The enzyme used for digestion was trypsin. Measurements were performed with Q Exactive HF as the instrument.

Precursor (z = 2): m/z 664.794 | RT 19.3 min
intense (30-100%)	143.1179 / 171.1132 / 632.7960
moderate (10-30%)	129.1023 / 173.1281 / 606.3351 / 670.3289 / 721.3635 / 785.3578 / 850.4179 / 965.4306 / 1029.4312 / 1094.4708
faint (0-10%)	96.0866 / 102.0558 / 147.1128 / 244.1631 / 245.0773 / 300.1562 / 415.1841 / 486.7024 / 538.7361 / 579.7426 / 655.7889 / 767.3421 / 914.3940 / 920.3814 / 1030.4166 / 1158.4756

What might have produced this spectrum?
1. GLQ(+0.98)DEDGYRM(+15.99)K, probability 0.99

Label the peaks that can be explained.
| m/z | ion |
|---|---|
| 102.0558 | Imm-E |
| 129.1023 | y1-H2O |
| 143.1179 | a2 |
| 147.1128 | y1 |
| 171.1132 | b2 |
| 245.0773 | int. Q(+0.98)D |
| 300.1562 | b3 |
| 415.1841 | b4 |
| 579.7426 | y9(2+) |
| 606.3351 | y5-CH4SO |
| 632.7960 | prec-CH4SO(2+) |
| 655.7889 | prec-H2O(2+) |
| 670.3289 | y5 |
| 721.3635 | y6-CH4SO |
| 767.3421 | y6-H2O |
| 785.3578 | y6 |
| 914.3940 | y7 |
| 965.4306 | y8-CH4SO |
| 1029.4312 | y8 |
| 1094.4708 | y9-CH4SO |
| 1158.4756 | y9 |

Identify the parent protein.
Complement C4-A (C4A, P0C0L4), residues 1605 to 1615; it is shared, with other genes numbering 1.

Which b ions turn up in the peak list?
b2, b3 and b4.

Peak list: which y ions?
y1, y5, y6, y7, y8 and y9.